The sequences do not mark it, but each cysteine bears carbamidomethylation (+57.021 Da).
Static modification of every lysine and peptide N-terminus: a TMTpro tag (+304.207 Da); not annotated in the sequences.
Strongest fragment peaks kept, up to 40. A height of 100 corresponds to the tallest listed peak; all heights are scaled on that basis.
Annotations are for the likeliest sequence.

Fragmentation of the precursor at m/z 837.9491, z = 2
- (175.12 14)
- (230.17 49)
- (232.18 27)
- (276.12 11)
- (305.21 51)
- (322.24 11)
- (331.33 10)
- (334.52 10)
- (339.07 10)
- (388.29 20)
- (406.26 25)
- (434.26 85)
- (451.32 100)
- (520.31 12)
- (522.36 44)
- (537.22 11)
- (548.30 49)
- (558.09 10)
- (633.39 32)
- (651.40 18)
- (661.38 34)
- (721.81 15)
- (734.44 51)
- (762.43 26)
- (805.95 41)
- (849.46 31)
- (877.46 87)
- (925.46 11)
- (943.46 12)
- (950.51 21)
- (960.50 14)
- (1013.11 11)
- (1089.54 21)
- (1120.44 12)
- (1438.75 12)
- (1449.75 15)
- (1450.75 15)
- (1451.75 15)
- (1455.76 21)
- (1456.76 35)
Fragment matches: 305.21 is intact tag | 406.26 is a1 | 434.26 is b1 | 451.32 is y1 | 520.31 is a2 | 522.36 is y2 | 548.30 is b2 | 633.39 is a3 | 651.40 is y3 | 661.38 is b3 | 734.44 is a4 | 762.43 is b4 | 805.95 is parent-CH4SO(2+) | 849.46 is a5 | 877.46 is b5 | 950.51 is y6-CH4SO | 960.50 is b6-CH4SO | 1089.54 is b7-CH4SO
Possible identities: {"ENLTDM[Oxidation]EAK": "confident"}
Modifications: oxidation on M6; Calculated mass: 1673.8791 Da; Backbone bonds with an ion: 8 of 8; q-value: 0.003; Measured neutral mass: 1673.884 Da; Residues the ladder does not order: none

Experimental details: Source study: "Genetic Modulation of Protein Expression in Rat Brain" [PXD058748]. The sample is from Rattus norvegicus. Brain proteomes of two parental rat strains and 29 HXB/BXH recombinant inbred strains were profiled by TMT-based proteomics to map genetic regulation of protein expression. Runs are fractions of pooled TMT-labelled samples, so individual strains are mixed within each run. The digestion used trypsin. MS/MS on Orbitrap Fusion, fragmentation by HCD.